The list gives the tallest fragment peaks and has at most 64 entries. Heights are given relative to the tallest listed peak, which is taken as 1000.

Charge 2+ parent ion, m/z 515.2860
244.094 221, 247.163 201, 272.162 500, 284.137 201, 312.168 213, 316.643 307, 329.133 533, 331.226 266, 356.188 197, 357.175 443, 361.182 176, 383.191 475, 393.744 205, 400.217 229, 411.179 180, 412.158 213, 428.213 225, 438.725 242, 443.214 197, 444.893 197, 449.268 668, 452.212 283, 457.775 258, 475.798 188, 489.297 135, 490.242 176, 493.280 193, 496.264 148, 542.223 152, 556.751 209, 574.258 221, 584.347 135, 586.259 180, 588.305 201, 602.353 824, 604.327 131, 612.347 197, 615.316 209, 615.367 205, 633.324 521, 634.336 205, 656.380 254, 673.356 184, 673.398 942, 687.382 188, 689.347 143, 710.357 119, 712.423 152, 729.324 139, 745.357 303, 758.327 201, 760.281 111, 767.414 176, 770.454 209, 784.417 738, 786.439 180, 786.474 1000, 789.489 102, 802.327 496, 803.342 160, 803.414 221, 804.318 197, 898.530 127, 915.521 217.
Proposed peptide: [Carbamidomethyl]-GELALKDAR
Conf.: 70%
Runners-up: GE[Carbamidomethyl]LALKDAR - 15%
The doubt is over which residue is modified.
Fragment ions under the best match: [(244.094, "b(2)"), (357.175, "b(3)"), (361.182, "y(3)"), (393.744, "y(7)++"), (400.217, "a(4)"), (428.213, "b(4)"), (584.347, "y(5)-H2O"), (602.353, "y(5)"), (673.398, "y(6)"), (784.417, "b(7)"), (786.474, "y(7)"), (915.521, "y(8)")]

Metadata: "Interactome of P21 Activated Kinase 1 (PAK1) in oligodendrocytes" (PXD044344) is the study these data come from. The sample analysed here came from Rattus norvegicus. Recorded for this sample: material: primary oligodendrocyte culture cells; treatment: anti-PAK1 immunoprecipitation; time: 4 days in vitro; extract: PAK1 immunoprecipitate, in-gel trypsin digest. Proteolysis was carried out with trypsin. Acquisition instrument: timsTOF Pro.